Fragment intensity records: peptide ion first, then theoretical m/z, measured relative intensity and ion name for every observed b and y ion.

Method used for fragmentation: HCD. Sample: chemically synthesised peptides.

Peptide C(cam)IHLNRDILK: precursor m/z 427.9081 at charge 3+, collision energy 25
- 147.113 / 20% = y1
- 260.197 / 3% = y2
- 274.122 / 8% = b2
- 373.281 / 6% = y3
- 379.730 / 5% = y6^2
- 397.708 / 1% = b6^2
- 411.181 / 7% = b3
- 436.272 / 19% = y7^2
- 455.222 / 36% = b7^2
- 488.308 / 1% = y4
- 504.801 / 100% = y8^2
- 511.764 / 36% = b8^2
- 524.265 / 1% = b4
- 561.343 / 10% = y9^2
- 568.306 / 19% = b9^2
- 758.452 / 4% = y6
- 871.536 / 3% = y7
- 909.436 / 2% = b7
- 1022.520 / 4% = b8

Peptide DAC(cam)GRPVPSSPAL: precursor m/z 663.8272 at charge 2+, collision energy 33
- 132.102 / 5% = y1
- 187.071 / 5% = b2
- 203.139 / 9% = y2
- 300.192 / 100% = y3
- 329.142 / 1% = b6^2
- 347.102 / 4% = b3
- 378.677 / 3% = b7^2
- 387.224 / 14% = y4
- 427.203 / 5% = b8^2
- 470.719 / 2% = b9^2
- 474.256 / 1% = y5
- 514.235 / 5% = b10^2
- 560.225 / 15% = b5
- 562.761 / 4% = b11^2
- 571.309 / 21% = y6
- 598.280 / 3% = b12^2
- 657.277 / 3% = b6
- 756.346 / 59% = b7
- 767.430 / 1% = y8
- 853.398 / 2% = b8
- 940.431 / 13% = b9
- 980.552 / 5% = y10
- 1027.463 / 60% = b10
- 1140.583 / 3% = y11
- 1195.552 / 5% = b12

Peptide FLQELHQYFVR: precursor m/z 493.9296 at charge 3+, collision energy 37
- 175.119 / 44% = y1
- 211.132 / 1% = y3^2
- 261.160 / 10% = b2
- 274.187 / 12% = y2
- 292.663 / 1% = y4^2
- 389.218 / 2% = b3
- 421.256 / 28% = y3
- 425.222 / 59% = y6^2
- 481.764 / 10% = y7^2
- 518.261 / 1% = b4
- 546.285 / 4% = y8^2
- 584.319 / 65% = y4
- 610.315 / 3% = y9^2
- 666.857 / 4% = y10^2
- 712.378 / 100% = y5
- 849.437 / 57% = y6
- 962.521 / 27% = y7
- 1091.563 / 16% = y8
- 1219.622 / 1% = y9

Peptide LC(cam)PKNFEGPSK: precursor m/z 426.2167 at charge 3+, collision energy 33
- 147.113 / 28% = y1
- 166.102 / 3% = y3^2
- 234.145 / 16% = y2
- 274.122 / 39% = b2
- 331.198 / 33% = y3
- 332.669 / 1% = y6^2
- 388.219 / 100% = y4
- 453.738 / 33% = y8^2
- 502.264 / 92% = y9^2
- 517.262 / 27% = y5
- 565.769 / 1% = b10^2
- 582.279 / 27% = y10^2
- 613.313 / 3% = b5
- 664.330 / 32% = y6
- 760.381 / 8% = b6
- 778.373 / 90% = y7
- 906.468 / 32% = y8
- 1003.521 / 1% = y9

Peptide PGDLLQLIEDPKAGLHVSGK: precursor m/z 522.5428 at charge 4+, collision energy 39
- 147.113 / 19% = y1
- 155.081 / 13% = b2
- 204.134 / 18% = y2
- 264.150 / 5% = y5^2
- 270.108 / 95% = b3
- 291.166 / 49% = y3
- 331.866 / 18% = y10^3
- 383.193 / 82% = b4
- 384.722 / 7% = y8^2
- 390.235 / 20% = y4
- 448.769 / 18% = y9^2
- 496.277 / 46% = b5
- 497.296 / 100% = y10^2
- 527.294 / 17% = y5
- 554.809 / 6% = y11^2
- 619.330 / 12% = y12^2
- 624.335 / 37% = b6
- 675.872 / 11% = y13^2
- 697.399 / 17% = y7
- 732.414 / 13% = y14^2
- 737.419 / 14% = b7
- 768.436 / 45% = y8
- 896.531 / 11% = y9
- 993.584 / 26% = y10
- 1108.611 / 3% = y11

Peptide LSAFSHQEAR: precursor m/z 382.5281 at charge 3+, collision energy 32
- 175.119 / 35% = y1
- 201.123 / 18% = b2
- 246.156 / 51% = y2
- 320.662 / 89% = y5^2
- 364.178 / 89% = y6^2
- 375.199 / 27% = y3
- 437.712 / 72% = y7^2
- 473.230 / 39% = y8^2
- 486.233 / 6% = b9^2
- 503.257 / 92% = y4
- 516.747 / 77% = y9^2
- 640.316 / 58% = y5
- 727.348 / 100% = y6
- 874.417 / 33% = y7

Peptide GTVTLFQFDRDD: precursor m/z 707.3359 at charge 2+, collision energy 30
- 134.045 / 1% = y1
- 159.076 / 8% = b2
- 249.072 / 2% = y2
- 258.145 / 3% = b3
- 359.193 / 20% = b4
- 405.173 / 16% = y3
- 471.701 / 3% = y7^2
- 472.277 / 4% = b5
- 520.200 / 14% = y4
- 619.345 / 2% = b6
- 667.268 / 34% = y5
- 795.327 / 37% = y6
- 942.395 / 100% = y7
- 1055.479 / 32% = y8
- 1156.527 / 38% = y9
- 1255.595 / 5% = y10

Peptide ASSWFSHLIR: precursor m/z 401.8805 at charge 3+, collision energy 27
- 159.076 / 27% = b2
- 175.119 / 20% = y1
- 269.677 / 23% = y4^2
- 288.203 / 17% = y2
- 313.193 / 20% = y5^2
- 386.727 / 51% = y6^2
- 401.287 / 41% = y3
- 479.767 / 38% = y7^2
- 523.283 / 48% = y8^2
- 538.346 / 32% = y4
- 566.799 / 29% = y9^2
- 625.378 / 91% = y5
- 772.446 / 100% = y6
- 958.526 / 8% = y7

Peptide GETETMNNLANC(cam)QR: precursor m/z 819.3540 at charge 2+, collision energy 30
- 175.119 / 15% = y1
- 187.071 / 20% = b2
- 288.119 / 19% = b3
- 303.178 / 13% = y2
- 417.162 / 7% = b4
- 463.208 / 28% = y3
- 495.233 / 1% = y8^2
- 518.209 / 10% = b5
- 560.753 / 2% = y9^2
- 577.251 / 65% = y4
- 611.277 / 3% = y10^2
- 648.288 / 100% = y5
- 675.798 / 1% = y11^2
- 726.322 / 3% = y12^2
- 761.372 / 41% = y6
- 763.293 / 2% = b7
- 875.415 / 48% = y7
- 877.336 / 3% = b8
- 989.458 / 82% = y8
- 1061.457 / 1% = b10
- 1120.499 / 50% = y9
- 1221.546 / 48% = y10
- 1350.589 / 8% = y11
- 1451.637 / 3% = y12

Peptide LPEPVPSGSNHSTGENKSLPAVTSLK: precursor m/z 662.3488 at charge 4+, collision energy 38
- 147.113 / 28% = y1
- 211.144 / 50% = b2
- 260.197 / 14% = y2
- 340.187 / 29% = b3
- 347.229 / 24% = y3
- 358.221 / 30% = y7^2
- 437.239 / 3% = b4
- 448.277 / 40% = y4
- 522.327 / 2% = y10^2
- 536.308 / 6% = b5
- 547.345 / 16% = y5
- 579.348 / 2% = y11^2
- 601.794 / 1% = b12^2
- 618.382 / 16% = y6
- 643.001 / 1% = y19^3
- 672.012 / 2% = y20^3
- 704.362 / 12% = y21^3
- 715.435 / 100% = y7
- 722.904 / 1% = y14^2
- 745.350 / 2% = b15^2
- 802.371 / 2% = b16^2
- 828.519 / 15% = y8
- 834.949 / 3% = y16^2
- 866.418 / 1% = b17^2
- 891.971 / 2% = y17^2
- 915.551 / 22% = y9
- 963.998 / 3% = y19^2
- 1007.514 / 6% = y20^2
- 1043.646 / 2% = y10
- 1056.040 / 16% = y21^2
- 1343.753 / 2% = y13
- 1444.801 / 1% = y14
- 1531.833 / 2% = y15

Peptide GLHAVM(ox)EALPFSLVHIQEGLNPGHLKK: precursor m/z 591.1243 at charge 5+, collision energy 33
- 147.113 / 16% = y1
- 171.113 / 7% = b2
- 263.179 / 3% = y4^2
- 275.208 / 13% = y2
- 308.172 / 20% = b3
- 313.160 / 10% = b6^2
- 340.216 / 21% = y6^2
- 377.681 / 39% = b7^2
- 379.209 / 27% = b4
- 388.292 / 10% = y3
- 397.238 / 8% = y7^2
- 413.200 / 49% = b8^2
- 469.742 / 4% = b9^2
- 478.277 / 27% = b5
- 482.290 / 4% = y9^2
- 523.967 / 3% = y14^3
- 525.351 / 8% = y4
- 546.812 / 3% = y10^2
- 561.662 / 2% = y15^3
- 582.372 / 6% = y5
- 590.672 / 19% = y16^3
- 610.841 / 5% = y11^2
- 625.313 / 24% = b6
- 639.695 / 9% = y17^3
- 667.383 / 9% = y12^2
- 672.046 / 100% = y18^3
- 679.425 / 61% = y6
- 691.860 / 5% = b13^2
- 735.912 / 33% = y13^2
- 754.355 / 59% = b7
- 776.434 / 9% = y21^3
- 785.447 / 16% = y14^2
- 793.468 / 18% = y7
- 825.392 / 92% = b8
- 841.989 / 9% = y15^2
- 885.505 / 59% = y16^2
- 938.476 / 24% = b9
- 959.039 / 38% = y17^2
- 963.573 / 13% = y9
- 1007.565 / 5% = y18^2
- 1092.616 / 14% = y10
- 1220.675 / 12% = y11
- 1333.759 / 4% = y12
- 1470.818 / 3% = y13

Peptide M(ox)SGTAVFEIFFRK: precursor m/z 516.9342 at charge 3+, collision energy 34
- 147.113 / 5% = y1
- 225.645 / 1% = y3^2
- 235.075 / 15% = b2
- 292.096 / 3% = b3
- 299.179 / 19% = y4^2
- 303.214 / 8% = y2
- 355.721 / 20% = y5^2
- 393.144 / 3% = b4
- 420.242 / 9% = y6^2
- 450.282 / 40% = y3
- 464.181 / 10% = b5
- 493.777 / 40% = y7^2
- 543.311 / 23% = y8^2
- 563.249 / 13% = b6
- 578.829 / 21% = y9^2
- 597.351 / 100% = y4
- 629.353 / 7% = y10^2
- 657.864 / 11% = y11^2
- 701.380 / 9% = y12^2
- 710.318 / 3% = b7
- 710.435 / 52% = y5
- 839.477 / 36% = y6
- 986.546 / 38% = y7
- 1085.614 / 7% = y8
- 1156.651 / 2% = y9